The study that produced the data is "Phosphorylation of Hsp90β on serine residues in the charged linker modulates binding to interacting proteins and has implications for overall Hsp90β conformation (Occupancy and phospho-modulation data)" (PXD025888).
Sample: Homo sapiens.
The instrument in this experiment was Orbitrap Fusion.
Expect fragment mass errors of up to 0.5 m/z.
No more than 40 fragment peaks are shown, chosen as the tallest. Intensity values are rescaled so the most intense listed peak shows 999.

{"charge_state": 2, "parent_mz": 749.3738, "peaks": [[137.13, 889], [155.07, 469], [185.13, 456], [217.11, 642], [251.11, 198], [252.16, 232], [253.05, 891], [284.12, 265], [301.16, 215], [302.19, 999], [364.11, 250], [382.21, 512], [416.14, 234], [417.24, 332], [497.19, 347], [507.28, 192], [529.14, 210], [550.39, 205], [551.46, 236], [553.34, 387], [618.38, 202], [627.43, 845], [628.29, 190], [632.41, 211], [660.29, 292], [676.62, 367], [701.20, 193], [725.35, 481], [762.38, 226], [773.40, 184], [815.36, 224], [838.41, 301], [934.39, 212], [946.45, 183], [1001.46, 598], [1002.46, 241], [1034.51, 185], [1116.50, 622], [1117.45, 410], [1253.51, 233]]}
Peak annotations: y1+ +K(+8) (155.07) | y2+ +F (302.19) | y3+ +D (417.24) | y4+ +K(+8) (553.34) | y6+ +GD (725.35) | y7+ +I (838.41) | y8+ +Y (1001.46) | y9+ +D (1116.50) | y10+ +H (1253.51) | y10++ (627.43) | b3+ +MLH (382.21) | b4+ +D (497.19) | b5+ +Y (660.29) | b6+ +I (773.40) | y1-H2O+ (137.13) | y2-H2O+ (284.12) | y10-H2O++ (618.38) | b3-H2O+ (364.11) | a2+ (217.11) | a5+ (632.41) | y8+ iso1 (1002.46) | y9+ iso1 (1117.45)
Top candidate: MLHDYIGDK(+8)DFK(+8)
Match confidence: confident
Mods: a heavy SILAC label on K9 and a heavy SILAC label on K12; Theoretical neutral mass: 1496.7304 Da; Precursor mass error: +1.7 ppm; Cleavages seen: 9 of 11; Residues the ladder does not order: M1-L2, G7-D8